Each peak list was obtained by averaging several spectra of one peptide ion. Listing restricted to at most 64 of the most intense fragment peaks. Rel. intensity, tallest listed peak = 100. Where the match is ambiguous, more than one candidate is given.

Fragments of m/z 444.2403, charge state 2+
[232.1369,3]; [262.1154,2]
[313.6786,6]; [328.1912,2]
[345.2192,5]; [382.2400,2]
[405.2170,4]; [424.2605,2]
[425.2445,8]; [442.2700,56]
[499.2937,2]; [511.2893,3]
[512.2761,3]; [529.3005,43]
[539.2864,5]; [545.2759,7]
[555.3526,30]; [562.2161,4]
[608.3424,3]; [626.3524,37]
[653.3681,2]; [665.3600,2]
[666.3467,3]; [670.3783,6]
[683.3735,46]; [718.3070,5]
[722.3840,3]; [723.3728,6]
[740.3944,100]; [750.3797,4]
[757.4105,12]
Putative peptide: FGGPSPLGR
Confidence in the match: near certain, 99%
Modifications: none | Molecular formula: C40H62N12O11 | Monoisotopic mass: 886.4661 Da
What each peak is: [(740.3944, "y8"), (442.2700, "y4"), (683.3735, "y7"), (529.3005, "y5"), (626.3524, "y6"), (425.2445, "y4-NH3"), (313.6786, "y6^2+"), (723.3728, "y8-NH3"), (345.2192, "y3"), (722.3840, "y8-H2O"), (608.3424, "y6-H2O"), (512.2761, "y5-NH3"), (666.3467, "y7-NH3"), (511.2893, "y5-H2O"), (232.1369, "y2"), (262.1154, "b3"), (424.2605, "y4-H2O"), (665.3600, "y7-H2O"), (328.1912, "y3-NH3")]

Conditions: Sample origin: Zea mays. Fragmentation = CID.